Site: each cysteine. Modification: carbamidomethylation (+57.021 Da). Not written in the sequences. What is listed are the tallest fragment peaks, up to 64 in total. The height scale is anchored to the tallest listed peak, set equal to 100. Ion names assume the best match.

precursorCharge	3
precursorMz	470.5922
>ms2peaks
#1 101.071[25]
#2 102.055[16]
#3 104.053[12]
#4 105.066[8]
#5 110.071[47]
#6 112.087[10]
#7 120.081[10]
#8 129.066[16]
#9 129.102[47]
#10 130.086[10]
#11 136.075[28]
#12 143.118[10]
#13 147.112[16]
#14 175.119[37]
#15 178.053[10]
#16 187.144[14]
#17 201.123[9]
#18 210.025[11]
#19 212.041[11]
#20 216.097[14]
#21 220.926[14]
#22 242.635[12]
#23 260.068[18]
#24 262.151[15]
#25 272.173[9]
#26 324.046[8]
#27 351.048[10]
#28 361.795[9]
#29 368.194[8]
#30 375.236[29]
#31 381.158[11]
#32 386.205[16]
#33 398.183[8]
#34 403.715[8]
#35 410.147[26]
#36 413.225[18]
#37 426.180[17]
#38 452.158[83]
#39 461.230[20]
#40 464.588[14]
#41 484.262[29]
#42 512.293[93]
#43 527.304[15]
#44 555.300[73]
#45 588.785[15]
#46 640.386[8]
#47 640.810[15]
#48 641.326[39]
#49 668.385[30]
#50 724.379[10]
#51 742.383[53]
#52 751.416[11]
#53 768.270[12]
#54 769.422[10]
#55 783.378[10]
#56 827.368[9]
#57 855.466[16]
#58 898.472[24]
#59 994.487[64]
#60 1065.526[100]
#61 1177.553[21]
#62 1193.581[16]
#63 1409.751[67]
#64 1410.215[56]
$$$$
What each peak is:
175.119 → y1
262.151 → y2
375.236 → y3
512.293 → y4
641.326 → y5
742.383 → y6
855.466 → y7
413.225 → b3
484.262 → b4
242.635 → b4++
555.300 → b5
668.385 → b6
769.422 → b7
898.472 → b8
724.379 → y6-H2O
751.416 → b7-H2O
527.304 → a5
640.386 → a6
464.588 → precursor-H2O+++
1409.751 → precursor
101.071 → immonium Q
102.055 → immonium E
110.071 → immonium H
112.087 → immonium R-NH3
Rank 1: RQQAALTEHLSR
Est. probability: 99%
Modifications: none
Calculated mass: 1408.7535 Da
Share of listed intensity explained: 46%
Backbone bonds with an ion: 9 of 11
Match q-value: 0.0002
Protein: Leucine-rich repeat-containing protein 46 (Lrrc46, Q9DAP0)

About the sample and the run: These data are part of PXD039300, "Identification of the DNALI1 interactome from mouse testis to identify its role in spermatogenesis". The sample was taken from Mus musculus. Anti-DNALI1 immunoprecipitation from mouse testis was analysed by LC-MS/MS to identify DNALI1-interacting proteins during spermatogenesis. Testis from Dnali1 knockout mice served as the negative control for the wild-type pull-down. Sample conditions: material: testis; genotype: Dnali1 knockout; treatment: anti-DNALI1 immunoprecipitation; extract: anti-DNALI1 immunoprecipitate; method: Orbitrap Fusion HCD DDA. Proteins were digested with trypsin. The peak lists were processed by MaxQuant, which moves fragments of known charge to their 1+ m/z.